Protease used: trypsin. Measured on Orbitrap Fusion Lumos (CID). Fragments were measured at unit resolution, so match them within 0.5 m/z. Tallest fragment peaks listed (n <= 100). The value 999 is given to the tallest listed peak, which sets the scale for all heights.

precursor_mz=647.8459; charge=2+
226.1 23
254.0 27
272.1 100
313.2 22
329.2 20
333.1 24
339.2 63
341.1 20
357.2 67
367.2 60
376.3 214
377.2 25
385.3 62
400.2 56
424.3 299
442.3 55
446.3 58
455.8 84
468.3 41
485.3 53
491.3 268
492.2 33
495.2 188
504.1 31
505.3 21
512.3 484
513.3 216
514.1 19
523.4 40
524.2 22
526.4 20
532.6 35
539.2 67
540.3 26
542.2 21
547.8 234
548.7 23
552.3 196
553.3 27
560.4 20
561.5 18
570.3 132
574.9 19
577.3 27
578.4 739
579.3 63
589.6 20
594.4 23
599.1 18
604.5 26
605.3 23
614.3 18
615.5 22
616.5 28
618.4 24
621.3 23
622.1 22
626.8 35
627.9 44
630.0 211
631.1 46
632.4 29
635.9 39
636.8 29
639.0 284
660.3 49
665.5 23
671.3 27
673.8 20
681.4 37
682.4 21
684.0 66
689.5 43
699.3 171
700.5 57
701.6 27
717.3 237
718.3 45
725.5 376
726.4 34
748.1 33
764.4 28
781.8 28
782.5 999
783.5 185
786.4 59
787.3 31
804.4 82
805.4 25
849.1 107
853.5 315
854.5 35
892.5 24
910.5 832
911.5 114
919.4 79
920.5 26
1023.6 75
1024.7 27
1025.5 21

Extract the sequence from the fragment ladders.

Precursor neutral mass is 1293.677 Da (m/z 647.8459, charge state 2+).

Reading the y ions from the C-terminus, with water plus a proton (19.018) as the start:
y1 376.3: +357.3 = K(+229.16)
y2 491.3: +115.0 = D
y3 578.4: +87.1 = S
y4 725.5: +147.1 = F
y5 782.5: +57.0 = G
y6 853.5: +71.0 = A
y7 910.5: +57.0 = G
y8 1023.6: +113.1 = L/I
What is left from the last y ion to MH+: 271.1 = perhaps D + R (order unknown)

Start at 1.007 (a proton) and follow the b series from the N-terminus:
b(n) 272.1: +271.1 = perhaps D + R (order unknown)
b(n) 385.3: +113.2 = L/I
b(n) 442.3: +57.0 = G
b(n) 570.3: +128.0 = perhaps Q, or A + G (order unknown)
b(n) 717.3: +147.0 = F
b(n) 804.4: +87.1 = S
b(n) 919.4: +115.0 = D
From the final b ion to the whole peptide (MH+ minus water): 357.3 = K(+229.16)

The steps fix [gap 271.1]LGAGFSDK(+229.16), where a mass stands for residues that they leave open. L is written for L/I.

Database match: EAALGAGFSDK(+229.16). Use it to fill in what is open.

EAA accounts for the 271.1 gap (calc. 271.117).
Total: 1293.677 Da calculated, 1293.677 Da from the precursor.

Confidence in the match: confident
Matched peaks:
376.3: y1
491.3: y2
578.4: y3
725.5: y4
782.5: y5
853.5: y6
910.5: y7
455.8: y7++
1023.6: y8
512.3: y8++
547.8: y9++
272.1: b3
385.3: b4
442.3: b5
570.3: b7
717.3: b8
804.4: b9
919.4: b10
560.4: y3-H2O
764.4: y5-H2O
892.5: y7-H2O
367.2: b4-H2O
424.3: b5-H2O
495.2: b6-H2O
552.3: b7-H2O
699.3: b8-H2O
786.4: b9-H2O
639.0: precursor-H2O++
377.2: y1 isotope
492.2: y2 isotope
553.3: b7-H2O isotope
579.3: y3 isotope
700.5: b8-H2O isotope
718.3: b8 isotope
726.4: y4 isotope
783.5: y5 isotope
787.3: b9-H2O isotope
805.4: b9 isotope
854.5: y6 isotope
911.5: y7 isotope
920.5: b10 isotope
1024.7: y8 isotope